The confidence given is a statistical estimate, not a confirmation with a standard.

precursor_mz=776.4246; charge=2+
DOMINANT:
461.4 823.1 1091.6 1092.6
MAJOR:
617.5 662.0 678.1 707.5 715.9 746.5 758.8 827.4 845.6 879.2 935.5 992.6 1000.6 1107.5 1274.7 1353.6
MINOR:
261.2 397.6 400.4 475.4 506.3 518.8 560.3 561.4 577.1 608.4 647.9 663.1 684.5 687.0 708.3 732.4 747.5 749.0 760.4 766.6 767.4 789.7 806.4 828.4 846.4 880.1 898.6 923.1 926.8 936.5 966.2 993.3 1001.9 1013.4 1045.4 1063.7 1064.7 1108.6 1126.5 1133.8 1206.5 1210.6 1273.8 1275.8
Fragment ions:
261.2: y2 +NK
461.4: y4 +TV
617.5: y6 +GV
746.5: y7 +E
845.6: y8 +V
992.6: y9 +F
1107.5: y10 +D
1353.6: y12 +FV
707.5: b6
806.4: b7 +V
935.5: b8 +E
1091.6: b10 +GV
1273.8: b12-H2O
560.3: y5 or b5
767.4: precursor-H2O^2
708.3: b6 13C
747.5: y7 13C
936.5: b8 13C
1108.6: y10 13C
Match: VVFVDFVEGVTVNK - confident
PTMs: none | Elemental formula: C73H114N16O21 | Explained intensity: 41% | Bond coverage: 8 of 13 | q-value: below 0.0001 | Neutral mass: 1550.835 Da

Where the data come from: Species in the dataset: Bathymodiolus thermophilus and Bathymodiolus azoricus. Recorded for this sample: material: gill tissue. The proteins underwent trypsin digestion. Fragment tolerance: 0.5 m/z.